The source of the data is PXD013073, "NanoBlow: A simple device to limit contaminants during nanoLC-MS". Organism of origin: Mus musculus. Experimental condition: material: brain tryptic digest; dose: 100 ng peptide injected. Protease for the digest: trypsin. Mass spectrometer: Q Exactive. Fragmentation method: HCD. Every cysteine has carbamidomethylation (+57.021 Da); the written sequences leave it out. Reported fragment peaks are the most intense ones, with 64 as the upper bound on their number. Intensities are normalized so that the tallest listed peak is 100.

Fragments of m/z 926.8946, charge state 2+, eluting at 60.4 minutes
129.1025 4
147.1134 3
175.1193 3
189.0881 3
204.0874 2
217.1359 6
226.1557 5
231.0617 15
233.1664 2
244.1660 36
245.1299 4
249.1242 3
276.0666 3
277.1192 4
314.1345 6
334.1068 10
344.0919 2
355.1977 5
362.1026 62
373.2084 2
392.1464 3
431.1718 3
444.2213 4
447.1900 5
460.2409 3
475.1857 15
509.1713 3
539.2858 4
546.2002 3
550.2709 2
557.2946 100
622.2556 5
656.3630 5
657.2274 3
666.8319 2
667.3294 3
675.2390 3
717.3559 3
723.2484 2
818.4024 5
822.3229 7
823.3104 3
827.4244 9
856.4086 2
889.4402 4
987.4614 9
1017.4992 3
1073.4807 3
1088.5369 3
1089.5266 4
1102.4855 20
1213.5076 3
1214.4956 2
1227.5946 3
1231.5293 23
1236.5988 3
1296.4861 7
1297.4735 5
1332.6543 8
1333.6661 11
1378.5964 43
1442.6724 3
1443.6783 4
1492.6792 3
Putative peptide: DDMIFEDCGNVPSEPK (very strong)
Mods: only the fixed ones
Molecular formula: C77H117N19O30S2
Theoretical neutral mass: 1851.7655 Da
Precursor error: +4.9 ppm
Explained intensity: 79%
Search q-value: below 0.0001
From protein: Sodium/potassium-transporting ATPase subunit beta-1 (Atp1b1, P14094)
Protein positions: 119-134
Species: Mus musculus
Order not fixed by the main ion series: G9-N10
Peaks accounted for: 129.1025 y1-H2O, 147.1134 y1, 217.1359 internal-MI-CO, 226.1557 y2-H2O, 231.0617 b2, 244.1660 y2, 245.1299 internal-MI, 249.1242 internal-FE-CO, 276.0666 internal-DC, 277.1192 internal-FE, 314.1345 internal-PSE, 334.1068 a3, 344.0919 b3-H2O, 355.1977 y3-H2O, 362.1026 b3, 373.2084 y3, 392.1464 internal-FED, 431.1718 internal-CGNV, 447.1900 a4, 460.2409 y4, 475.1857 b4, 539.2858 y5-H2O, 557.2946 y5, 622.2556 b5, 656.3630 y6, 827.4244 y8, 987.4614 y9, 1102.4855 y10, 1213.5076 y11-H2O, 1214.4956 y11-NH3, 1231.5293 y11, 1296.4861 b11, 1378.5964 y12